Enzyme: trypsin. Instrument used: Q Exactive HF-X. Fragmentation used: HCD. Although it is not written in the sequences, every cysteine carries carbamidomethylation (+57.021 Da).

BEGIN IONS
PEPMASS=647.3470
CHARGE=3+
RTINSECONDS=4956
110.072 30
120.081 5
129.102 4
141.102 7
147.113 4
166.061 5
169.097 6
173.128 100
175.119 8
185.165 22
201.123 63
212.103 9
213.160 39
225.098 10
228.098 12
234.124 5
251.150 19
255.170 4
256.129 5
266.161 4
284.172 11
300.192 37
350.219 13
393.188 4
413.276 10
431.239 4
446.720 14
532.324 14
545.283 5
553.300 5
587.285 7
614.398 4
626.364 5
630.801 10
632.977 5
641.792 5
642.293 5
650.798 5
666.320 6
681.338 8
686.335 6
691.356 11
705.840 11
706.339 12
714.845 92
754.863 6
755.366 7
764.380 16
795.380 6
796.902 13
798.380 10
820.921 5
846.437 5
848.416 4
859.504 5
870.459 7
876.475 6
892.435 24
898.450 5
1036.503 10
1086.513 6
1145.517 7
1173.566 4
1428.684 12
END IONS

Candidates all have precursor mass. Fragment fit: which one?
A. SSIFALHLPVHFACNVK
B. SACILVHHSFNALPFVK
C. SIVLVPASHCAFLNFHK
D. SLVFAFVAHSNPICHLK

C

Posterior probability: 99%
Annotation:
147.11	y1+
284.17	y2+
431.24	y3+
545.28	y4+
876.48	y7+
1036.50	y8+
1173.57	y9+
587.29	y9++
630.80	y10++
666.32	y11++
1428.68	y12+
714.85	y12++
764.38	y13++
820.92	y14++
870.46	y15++
201.12	b2+
300.19	b3+
413.28	b4+
129.10	y1-H2O+
266.16	y2-H2O+
705.84	y12-H2O++
706.34	y12-NH3++
173.13	a2+
141.10	internal PA-CO
169.10	internal PA
185.17	internal IV-CO
213.16	internal IV
225.10	internal SH
256.13	internal PAS
393.19	internal PASH
110.07	imm. H
120.08	imm. F